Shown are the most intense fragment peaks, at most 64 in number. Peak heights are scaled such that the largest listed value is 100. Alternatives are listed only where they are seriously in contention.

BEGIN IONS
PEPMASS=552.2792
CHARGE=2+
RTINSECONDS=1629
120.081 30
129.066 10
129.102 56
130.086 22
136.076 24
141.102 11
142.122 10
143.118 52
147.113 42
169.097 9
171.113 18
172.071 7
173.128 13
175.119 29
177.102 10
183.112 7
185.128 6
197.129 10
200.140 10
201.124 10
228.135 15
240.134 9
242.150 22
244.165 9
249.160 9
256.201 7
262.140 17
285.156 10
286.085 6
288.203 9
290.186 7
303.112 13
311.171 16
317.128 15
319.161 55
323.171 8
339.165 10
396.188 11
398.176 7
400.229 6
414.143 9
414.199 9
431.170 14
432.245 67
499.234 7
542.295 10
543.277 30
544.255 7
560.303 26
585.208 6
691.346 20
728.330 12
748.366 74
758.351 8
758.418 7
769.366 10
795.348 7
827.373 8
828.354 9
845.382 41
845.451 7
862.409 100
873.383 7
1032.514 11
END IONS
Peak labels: 147.113 y1+; 262.140 y2+; 319.161 y3+; 432.245 y4+; 560.303 y5+; 691.346 y6+; 748.366 y7+; 862.409 y8+; 1032.514 y10+; 129.066 b2+; 242.150 b3+; 544.255 b6+; 129.102 y1-H2O+; 130.086 y1-NH3+; 542.295 y5-H2O+; 845.382 y8-NH3+; 339.165 b4-NH3+; 396.188 b5-NH3+; 543.277 precursor-H2O++; 143.118 GL-CO internal; 171.113 GL internal; 172.071 NG internal; 200.140 LN-CO internal; 228.135 LN internal; 285.156 GLN internal; 303.112 NGM internal; 317.128 GMQ internal; 414.199 QLGD internal; 431.170 NGMQ internal
Sequence: AGLNGMQLGDK
Assignment confidence: 99%
PTMs: none
Molecular formula: C45H78N14O16S
Calculated mass: 1102.5441 Da
Precursor error: -0.2 ppm
Bonds covered: 10 of 10
From protein: Splicing factor U2AF 65 kDa subunit (U2AF2, P26368)
Protein's organism: Homo sapiens
Precursor neutral mass: 1102.544 Da
Order taken from the database: none

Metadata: organism=Homo sapiens. Conditions of this sample: clinical group: histologically normal; time: adult; material: monocytes; extract: basic reversed-phase peptide fractionation; method: basic reversed-phase fractionation, LTQ Orbitrap Elite; fraction: 02. Fragmentation = HCD.